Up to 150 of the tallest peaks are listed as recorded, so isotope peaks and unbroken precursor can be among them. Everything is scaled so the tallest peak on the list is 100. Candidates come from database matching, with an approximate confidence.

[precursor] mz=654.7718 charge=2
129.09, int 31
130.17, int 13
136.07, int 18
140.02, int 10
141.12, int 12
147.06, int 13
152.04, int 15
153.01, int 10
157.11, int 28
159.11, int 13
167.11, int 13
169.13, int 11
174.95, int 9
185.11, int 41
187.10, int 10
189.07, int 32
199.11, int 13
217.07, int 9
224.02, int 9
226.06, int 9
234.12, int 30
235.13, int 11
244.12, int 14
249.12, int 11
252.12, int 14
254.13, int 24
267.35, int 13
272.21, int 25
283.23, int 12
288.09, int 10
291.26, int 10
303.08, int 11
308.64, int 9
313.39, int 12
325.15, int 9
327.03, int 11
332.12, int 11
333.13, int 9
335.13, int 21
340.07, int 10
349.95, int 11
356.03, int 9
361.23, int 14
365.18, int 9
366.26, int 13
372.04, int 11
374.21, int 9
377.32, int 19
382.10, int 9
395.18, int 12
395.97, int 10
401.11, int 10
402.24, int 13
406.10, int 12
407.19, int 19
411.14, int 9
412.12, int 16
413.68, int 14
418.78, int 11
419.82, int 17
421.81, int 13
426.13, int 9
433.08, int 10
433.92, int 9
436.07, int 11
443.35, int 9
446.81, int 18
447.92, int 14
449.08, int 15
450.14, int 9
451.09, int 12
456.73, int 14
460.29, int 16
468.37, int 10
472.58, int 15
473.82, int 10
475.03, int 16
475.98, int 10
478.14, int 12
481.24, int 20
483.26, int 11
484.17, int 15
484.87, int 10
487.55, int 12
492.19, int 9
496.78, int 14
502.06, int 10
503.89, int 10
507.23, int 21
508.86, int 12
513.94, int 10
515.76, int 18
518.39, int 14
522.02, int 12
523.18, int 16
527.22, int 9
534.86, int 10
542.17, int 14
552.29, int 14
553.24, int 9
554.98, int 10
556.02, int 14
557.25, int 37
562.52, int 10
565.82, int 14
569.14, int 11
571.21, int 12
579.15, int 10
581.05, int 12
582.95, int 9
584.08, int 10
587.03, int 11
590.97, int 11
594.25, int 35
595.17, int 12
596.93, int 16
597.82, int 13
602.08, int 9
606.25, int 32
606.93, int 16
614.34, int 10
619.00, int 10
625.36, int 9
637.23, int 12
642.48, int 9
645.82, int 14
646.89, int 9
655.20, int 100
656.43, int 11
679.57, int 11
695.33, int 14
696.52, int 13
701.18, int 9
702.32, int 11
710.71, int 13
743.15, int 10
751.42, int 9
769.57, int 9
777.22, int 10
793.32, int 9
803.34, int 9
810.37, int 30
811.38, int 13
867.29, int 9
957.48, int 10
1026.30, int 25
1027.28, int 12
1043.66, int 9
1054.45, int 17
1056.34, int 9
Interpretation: S[+79.9663]PSFDTSTATSK
Estimated confidence: 0.60
Not ruled out: SPS[+79.9663]FDTSTATSK [0.35]
These differ only in where the modification sits.
Protein match: Protein dispatched homolog 2 (Disp2, Q8CIP5) | Residues: 1119-1130 | Protein's organism: Mus musculus
Peak annotations, assuming the first: y1-H2O (129.09) | a1 (140.02) | y1 (147.06) | b2-H3PO4 (167.11) | y2-NH3 (217.07) | y2 (234.12) | b3-H3PO4 (254.13) | y3 (335.13) | b4-H3PO4 (401.11) | y4 (406.10) | y5 (507.23) | y11(2+) (571.21) | y6 (594.25) | y6 iso1 (595.17) | p-H3PO4(2+) (606.25) | p-H2O(2+) (645.82) | y7 (695.33) | y8-NH3 (793.32) | y8 (810.37) | y8 iso1 (811.38) | y9 (957.48)

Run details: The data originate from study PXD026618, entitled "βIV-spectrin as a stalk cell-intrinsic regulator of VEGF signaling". Organism: Mus musculus. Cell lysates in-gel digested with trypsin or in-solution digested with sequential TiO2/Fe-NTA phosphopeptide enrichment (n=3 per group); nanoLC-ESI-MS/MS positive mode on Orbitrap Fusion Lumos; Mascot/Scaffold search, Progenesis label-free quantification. Experimental condition: material: endothelial cells; extract: phosphopeptide enrichment, Fe-NTA. Source instrument: Orbitrap Fusion Lumos. Expect fragment mass errors of up to 0.5 m/z.